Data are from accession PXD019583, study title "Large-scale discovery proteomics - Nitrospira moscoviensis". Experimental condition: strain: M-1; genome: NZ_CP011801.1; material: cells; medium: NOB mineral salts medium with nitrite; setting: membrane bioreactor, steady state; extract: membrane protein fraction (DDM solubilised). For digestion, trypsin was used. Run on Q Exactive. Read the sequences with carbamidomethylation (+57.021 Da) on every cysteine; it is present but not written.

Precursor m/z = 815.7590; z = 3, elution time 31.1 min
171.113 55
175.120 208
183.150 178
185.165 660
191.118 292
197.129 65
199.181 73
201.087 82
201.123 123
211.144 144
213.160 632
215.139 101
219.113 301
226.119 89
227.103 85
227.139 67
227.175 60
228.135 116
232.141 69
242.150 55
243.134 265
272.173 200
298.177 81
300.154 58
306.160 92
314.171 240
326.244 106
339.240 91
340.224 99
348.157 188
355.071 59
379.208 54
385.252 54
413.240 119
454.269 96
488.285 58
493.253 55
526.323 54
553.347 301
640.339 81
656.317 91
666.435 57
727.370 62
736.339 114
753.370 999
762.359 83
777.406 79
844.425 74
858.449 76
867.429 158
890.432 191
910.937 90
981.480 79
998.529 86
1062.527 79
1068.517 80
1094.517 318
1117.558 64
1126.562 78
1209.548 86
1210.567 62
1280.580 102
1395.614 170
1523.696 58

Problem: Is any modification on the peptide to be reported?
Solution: No modification to report.

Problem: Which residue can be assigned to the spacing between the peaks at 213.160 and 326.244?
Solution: The spacing comes out at 113.084. That corresponds to leucine or isoleucine (L/I), residue mass 113.084.

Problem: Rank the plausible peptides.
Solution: VILEAVSPLKDADGFHPYNFGR
Probability: 0.99

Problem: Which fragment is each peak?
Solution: 753.370: y6 | 185.165: a2 | 213.160: b2 | 1094.517: y9 | 243.134: int LE | 314.171: int LEA | 175.120: y1 | 890.432: y7 | 183.150: int PL-28 | 1395.614: y12 | 867.429: y15^2 | 211.144: int PL | 413.240: int LEAV | 736.339: y6-17 | 326.244: b3 | 1280.580: y11 | 215.139: int LE-28 | 454.269: int PLKD | 656.317: y5 | 339.240: int PLK | 910.937: y16^2 | 1209.548: y10 | 762.359: y13^2 | 201.087: int EA | 298.177: int SPL | 199.181: int IL-28 | 232.141: y2 | 227.175: int IL | 1523.696: y13 | 300.154: int EAV | 171.113: int AV | 493.253: y4 | 526.323: b5 | 379.208: y3

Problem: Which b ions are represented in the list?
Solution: b2, b3 and b5.

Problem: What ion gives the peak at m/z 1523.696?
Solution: At m/z 1523.696: y13, corresponding to the last 13 residues (KDADGFHPYNFGR), charge 1+.

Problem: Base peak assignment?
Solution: It is y6 at m/z 753.370: the last 6 residues (PYNFGR), charge 1+.